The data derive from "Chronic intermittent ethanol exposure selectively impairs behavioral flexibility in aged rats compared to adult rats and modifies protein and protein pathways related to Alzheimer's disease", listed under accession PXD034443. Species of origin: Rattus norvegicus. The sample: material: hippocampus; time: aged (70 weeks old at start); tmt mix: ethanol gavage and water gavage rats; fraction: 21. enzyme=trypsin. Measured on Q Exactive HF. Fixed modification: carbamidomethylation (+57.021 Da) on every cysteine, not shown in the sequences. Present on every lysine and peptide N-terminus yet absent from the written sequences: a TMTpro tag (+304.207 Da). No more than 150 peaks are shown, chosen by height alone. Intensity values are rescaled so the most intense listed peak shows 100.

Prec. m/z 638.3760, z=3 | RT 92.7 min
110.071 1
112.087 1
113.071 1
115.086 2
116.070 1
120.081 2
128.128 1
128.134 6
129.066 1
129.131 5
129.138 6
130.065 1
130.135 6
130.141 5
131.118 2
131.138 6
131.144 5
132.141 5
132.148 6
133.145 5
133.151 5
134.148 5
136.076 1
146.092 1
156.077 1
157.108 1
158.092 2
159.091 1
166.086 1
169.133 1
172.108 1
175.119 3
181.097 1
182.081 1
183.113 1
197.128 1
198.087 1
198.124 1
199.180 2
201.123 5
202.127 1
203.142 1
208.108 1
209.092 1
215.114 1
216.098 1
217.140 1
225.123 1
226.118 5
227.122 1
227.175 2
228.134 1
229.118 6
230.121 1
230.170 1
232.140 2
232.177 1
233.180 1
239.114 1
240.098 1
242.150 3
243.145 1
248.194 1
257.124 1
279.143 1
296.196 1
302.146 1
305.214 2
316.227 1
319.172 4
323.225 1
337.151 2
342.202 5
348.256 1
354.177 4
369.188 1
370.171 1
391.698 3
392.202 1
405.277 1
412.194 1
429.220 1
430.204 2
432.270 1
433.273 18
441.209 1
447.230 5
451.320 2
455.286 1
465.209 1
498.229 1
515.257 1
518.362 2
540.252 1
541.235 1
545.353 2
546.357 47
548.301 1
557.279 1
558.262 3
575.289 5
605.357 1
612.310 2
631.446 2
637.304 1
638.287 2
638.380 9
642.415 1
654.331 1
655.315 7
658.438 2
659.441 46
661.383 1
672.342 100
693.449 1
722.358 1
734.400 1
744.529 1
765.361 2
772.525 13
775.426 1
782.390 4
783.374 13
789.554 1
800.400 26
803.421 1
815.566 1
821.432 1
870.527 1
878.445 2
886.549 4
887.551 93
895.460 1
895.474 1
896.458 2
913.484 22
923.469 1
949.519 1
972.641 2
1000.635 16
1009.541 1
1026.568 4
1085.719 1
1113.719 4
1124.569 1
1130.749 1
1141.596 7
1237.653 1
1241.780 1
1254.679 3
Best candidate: QLLLDILQPQQSGR
Match probability: 0.99
Competing matches: none found
Error: -0.3 ppm
Intensity explained: 91%
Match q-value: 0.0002
Protein match: Phosphorylase b kinase regulatory subunit (Phkb, Q5RKH5)
Protein positions: 909-922
Organism: Rattus norvegicus
Order taken from the database: none
Explained peaks:
112.087	imm R-NH3
128.128	reporter
128.134	reporter
129.131	reporter
129.138	reporter
130.135	reporter
130.141	reporter
131.138	reporter
131.144	reporter
132.141	reporter
132.148	reporter
133.145	reporter
133.151	reporter
134.148	reporter
157.108	y1-H2O
158.092	y1-NH3
175.119	y1
198.087	int(QS-H2O)
198.124	int(QP-CO)
199.180	int(LL-CO)
201.123	int(LD-CO)
202.127	int(LD-CO) M+1
215.114	y2-NH3
216.098	int(QS)
226.118	int(QP)
227.122	int(QP) M+1
227.175	int(LL)
229.118	int(LD)
230.121	int(LD) M+1
232.140	y2
242.150	int(LQ)
257.124	int(QQ)
279.143	y5-H2O 2+
302.146	y3-NH3
305.214	intact tag
319.172	y3
342.202	int(LLD)
354.177	int(QPQ)
391.698	y7-H2O 2+
392.202	y7-H2O 2+ M+1
405.277	a1
429.220	y4-H2O
430.204	y4-NH3
433.273	b1
441.209	int(PQQS)
447.230	y4
455.286	int(LLLD)
498.229	int(PQQSG)
518.362	a2
546.357	b2
557.279	y5-H2O
558.262	y5-NH3
575.289	y5
631.446	a3
638.380	precursor 3+
642.415	b3-NH3
654.331	y6-H2O
655.315	y6-NH3
659.441	b3
672.342	y6
744.529	a4
772.525	b4
782.390	y7-H2O
783.374	y7-NH3
800.400	y7
870.527	b5-NH3
887.551	b5
895.474	y8-H2O
896.458	y8-NH3
913.484	y8
972.641	a6
1000.635	b6
1009.541	y9-NH3
1026.568	y9
1085.719	a7
1113.719	b7
1124.569	y10-NH3
1141.596	y10
1237.653	y11-NH3
1241.780	b8
1254.679	y11